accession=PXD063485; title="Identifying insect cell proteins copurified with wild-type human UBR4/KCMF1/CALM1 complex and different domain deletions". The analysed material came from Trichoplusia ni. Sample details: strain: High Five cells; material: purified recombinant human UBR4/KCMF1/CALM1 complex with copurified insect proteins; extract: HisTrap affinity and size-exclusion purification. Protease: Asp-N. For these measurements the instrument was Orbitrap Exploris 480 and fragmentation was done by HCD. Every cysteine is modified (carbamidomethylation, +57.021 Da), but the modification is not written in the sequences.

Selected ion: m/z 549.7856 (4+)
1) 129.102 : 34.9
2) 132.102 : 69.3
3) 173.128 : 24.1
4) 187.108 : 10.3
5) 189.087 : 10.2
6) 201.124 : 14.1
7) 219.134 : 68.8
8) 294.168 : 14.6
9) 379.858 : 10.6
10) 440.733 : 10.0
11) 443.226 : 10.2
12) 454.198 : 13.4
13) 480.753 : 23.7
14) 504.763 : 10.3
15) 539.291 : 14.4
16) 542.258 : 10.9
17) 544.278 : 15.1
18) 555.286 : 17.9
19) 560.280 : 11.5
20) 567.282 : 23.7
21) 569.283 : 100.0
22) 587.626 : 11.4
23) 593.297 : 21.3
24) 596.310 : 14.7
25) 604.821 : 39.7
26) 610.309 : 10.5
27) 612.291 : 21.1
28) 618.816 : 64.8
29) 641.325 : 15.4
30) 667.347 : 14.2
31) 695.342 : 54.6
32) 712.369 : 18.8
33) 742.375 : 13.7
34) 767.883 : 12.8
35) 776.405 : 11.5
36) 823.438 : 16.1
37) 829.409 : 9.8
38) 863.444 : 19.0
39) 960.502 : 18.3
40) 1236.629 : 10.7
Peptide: RHCIQKGGAEVPSNKDVTSL
Assignment confidence: secure
Precursor mass error: +0.7 ppm | Intensity explained: 72% | Cleavages seen: 14 of 19 | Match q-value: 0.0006 | Organism: Trichoplusia ni | Precursor neutral mass: 2195.113 Da | Cleavage: one end was not made by the enzyme
What each peak is: 569.283 = b10++ | 132.102 = y1 | 219.134 = y2 | 618.816 = b11++ | 695.342 = b5 | 480.753 = y9++ | 567.282 = b4 | 593.297 = b16+++ | 863.444 = y8 | 960.502 = y9 | 823.438 = b6 | 641.325 = int PSNKDV | 294.168 = b2 | 539.291 = a4 | 667.347 = b12++ | 201.124 = y2-H2O | 454.198 = b3 | 767.883 = b14++ | 560.280 = b10-H2O++ | 542.258 = int PSNKD | 1236.629 = b11 | 379.858 = b10+++ | 610.309 = b11-NH3++ | 504.763 = b9++ | 189.087 = int TS | 440.733 = b7++